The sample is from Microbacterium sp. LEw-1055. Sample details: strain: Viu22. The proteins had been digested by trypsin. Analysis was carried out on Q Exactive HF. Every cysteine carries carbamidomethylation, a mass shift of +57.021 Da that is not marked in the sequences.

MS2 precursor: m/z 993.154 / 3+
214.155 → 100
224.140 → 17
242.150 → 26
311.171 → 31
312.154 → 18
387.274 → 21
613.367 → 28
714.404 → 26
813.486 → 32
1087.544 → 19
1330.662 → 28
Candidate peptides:
- QLSLEESLEFAREDECVEVTPEIVR (prob. 90%)
Matched intensity: 100%
Bonds covered: 6 of 24
Order not fixed by the main ion series: Q1-L2, S3-D14, E15-E18, P21-E22, I23-R25
Ions assigned:
387.27,y3+ +IVR
613.37,y5+ +PE
714.40,y6+ +T
813.49,y7+ +V
1330.66,y11+
242.15,b2+ +QL
1087.54,y18-NH3++
224.14,b2-H2O+
311.17,b3-H2O+
312.15,b3-NH3+
214.16,a2+